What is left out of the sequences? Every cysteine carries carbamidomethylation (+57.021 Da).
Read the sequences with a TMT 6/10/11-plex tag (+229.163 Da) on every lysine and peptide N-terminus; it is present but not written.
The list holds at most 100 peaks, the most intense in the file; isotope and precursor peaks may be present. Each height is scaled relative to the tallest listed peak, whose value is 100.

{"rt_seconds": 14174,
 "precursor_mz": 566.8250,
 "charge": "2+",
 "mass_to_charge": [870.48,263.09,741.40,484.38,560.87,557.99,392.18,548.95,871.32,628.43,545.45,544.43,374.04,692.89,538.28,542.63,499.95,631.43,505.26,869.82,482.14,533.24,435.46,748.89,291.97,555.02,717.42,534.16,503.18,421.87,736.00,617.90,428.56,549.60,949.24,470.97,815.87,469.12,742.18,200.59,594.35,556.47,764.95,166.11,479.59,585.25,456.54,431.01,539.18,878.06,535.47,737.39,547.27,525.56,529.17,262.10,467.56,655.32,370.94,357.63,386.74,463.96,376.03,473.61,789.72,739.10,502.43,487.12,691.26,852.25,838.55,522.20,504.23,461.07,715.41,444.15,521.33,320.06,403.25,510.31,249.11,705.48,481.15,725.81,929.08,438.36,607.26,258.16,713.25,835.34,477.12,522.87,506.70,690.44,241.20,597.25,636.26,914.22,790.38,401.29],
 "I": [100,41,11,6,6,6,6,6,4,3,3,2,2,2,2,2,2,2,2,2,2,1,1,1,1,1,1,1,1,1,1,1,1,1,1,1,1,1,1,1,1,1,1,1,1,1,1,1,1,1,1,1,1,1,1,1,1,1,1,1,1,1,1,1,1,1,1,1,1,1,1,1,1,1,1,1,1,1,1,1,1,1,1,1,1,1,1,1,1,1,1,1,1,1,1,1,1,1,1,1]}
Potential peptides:
- ADVLLEPF	confident
Theoretical neutral mass: 1131.6379 Da
Precursor mass error: -2.1 ppm
Explained intensity: 63%
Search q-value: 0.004
Species: Rattus norvegicus
Precursor neutral mass: 1131.635 Da
Specificity: one end was not made by the enzyme
Residues the ladder does not order: A1-L4, P7-F8
Matched peaks:
ion	m/z
y2 +PF	263.09
y3 +E	392.18
b4	628.43
b5 +L	741.40
b6 +E	870.48
y3-18	374.04
precursor-18^2	557.99
b6 iso1	871.32

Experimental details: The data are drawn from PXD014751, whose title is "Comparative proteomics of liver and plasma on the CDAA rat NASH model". The sample is from Rattus norvegicus. Recorded for this sample: strain: Han Wistar (RjHan:WI); time: 12 weeks on diet; diet: CDAA and CSAA animals mixed in one TMT plex. Protease used: trypsin. Which instrument and fragmentation? Orbitrap Fusion Lumos and CID. Fragments were measured at unit resolution, so match them within 0.5 m/z.